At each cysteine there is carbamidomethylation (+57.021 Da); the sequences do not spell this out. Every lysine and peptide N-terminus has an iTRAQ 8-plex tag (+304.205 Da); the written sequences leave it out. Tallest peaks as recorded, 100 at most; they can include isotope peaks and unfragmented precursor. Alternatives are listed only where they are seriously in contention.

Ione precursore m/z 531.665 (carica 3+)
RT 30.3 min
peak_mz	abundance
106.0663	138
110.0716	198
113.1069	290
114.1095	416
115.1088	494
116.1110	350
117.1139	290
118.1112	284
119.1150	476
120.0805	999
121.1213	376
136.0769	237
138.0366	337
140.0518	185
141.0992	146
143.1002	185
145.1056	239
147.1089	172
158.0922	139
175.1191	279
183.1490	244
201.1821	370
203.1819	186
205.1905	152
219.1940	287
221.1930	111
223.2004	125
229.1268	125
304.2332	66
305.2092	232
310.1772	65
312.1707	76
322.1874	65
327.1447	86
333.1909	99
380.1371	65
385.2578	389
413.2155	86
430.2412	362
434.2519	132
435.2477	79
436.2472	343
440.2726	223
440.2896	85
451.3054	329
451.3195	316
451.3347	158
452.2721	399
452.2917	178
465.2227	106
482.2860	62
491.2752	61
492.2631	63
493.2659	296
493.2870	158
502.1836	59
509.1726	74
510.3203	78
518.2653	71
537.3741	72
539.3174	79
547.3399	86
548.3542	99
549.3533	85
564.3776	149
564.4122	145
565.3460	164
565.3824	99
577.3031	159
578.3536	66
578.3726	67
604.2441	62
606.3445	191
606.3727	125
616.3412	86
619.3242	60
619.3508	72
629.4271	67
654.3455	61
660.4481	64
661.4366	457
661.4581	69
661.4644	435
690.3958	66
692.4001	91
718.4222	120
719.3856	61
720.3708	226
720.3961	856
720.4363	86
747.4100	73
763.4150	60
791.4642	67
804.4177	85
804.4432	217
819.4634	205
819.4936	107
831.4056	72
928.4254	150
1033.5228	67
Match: MGINVIPLK
How sure: very strong
Calculated mass: 1591.9945 Da; Share of listed intensity explained: 31%; Species: Arachis hypogaea; Measured neutral mass: 1591.973 Da
Ion assignments:
mz,ion
451.3195,y1
564.4122,y2
661.4581,y3
436.2472,b1
493.2659,b2
606.3727,b3
720.3961,b4
819.4634,b5
578.3726,a3
692.4001,a4
305.2092,intact tag
113.1069,tag reporter
114.1095,tag reporter
115.1088,tag reporter
116.1110,tag reporter
117.1139,tag reporter
118.1112,tag reporter
119.1150,tag reporter
121.1213,tag reporter

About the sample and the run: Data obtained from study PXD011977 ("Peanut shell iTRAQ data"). The sample originates from Arachis hypogaea. The sample: run type: fraction series; material: shell; extract: high-pH reversed-phase peptide fraction; itraq channels: mixed treatment conditions. Digestion enzyme: trypsin. MS instrument: TripleTOF 5600.